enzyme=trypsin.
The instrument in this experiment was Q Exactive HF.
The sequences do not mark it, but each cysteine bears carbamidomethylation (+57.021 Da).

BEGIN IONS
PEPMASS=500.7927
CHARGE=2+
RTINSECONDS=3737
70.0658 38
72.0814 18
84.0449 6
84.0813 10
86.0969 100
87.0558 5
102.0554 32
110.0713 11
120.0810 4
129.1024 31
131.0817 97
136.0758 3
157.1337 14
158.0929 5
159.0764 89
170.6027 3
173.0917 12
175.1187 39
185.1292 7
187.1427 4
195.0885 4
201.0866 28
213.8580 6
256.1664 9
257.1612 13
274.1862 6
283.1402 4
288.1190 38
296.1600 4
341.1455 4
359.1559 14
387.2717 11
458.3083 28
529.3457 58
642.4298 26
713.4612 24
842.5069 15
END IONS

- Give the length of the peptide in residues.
  The peptide has 10 residues.

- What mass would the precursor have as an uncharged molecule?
  A neutral mass of 999.571 Da follows from (m/z − 1.00728) × 2.

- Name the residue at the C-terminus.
  Residue: arginine (R).

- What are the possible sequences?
  SAEAIAALVR
Conf.: almost certain, 99%
Lower-ranked matches: -

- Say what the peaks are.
  72.0814 -> immonium V, 84.0449 -> immonium E-18, 86.0969 -> immonium L/I, 102.0554 -> immonium E, 131.0817 -> a2, 157.1337 -> internal-AI-28, 158.0929 -> y1-17, 159.0764 -> b2, 173.0917 -> internal-AE-28, 175.1187 -> y1, 185.1292 -> internal-AI, 201.0866 -> internal-AE, 256.1664 -> internal-AIA, 257.1612 -> y2-17, 274.1862 -> y2, 288.1190 -> b3, 341.1455 -> b4-18, 359.1559 -> b4, 387.2717 -> y3, 458.3083 -> y4, 529.3457 -> y5, 642.4298 -> y6, 713.4612 -> y7, 842.5069 -> y8

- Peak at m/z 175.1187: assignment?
  m/z 175.1187, ion y1, the last residue (R), charge 1+.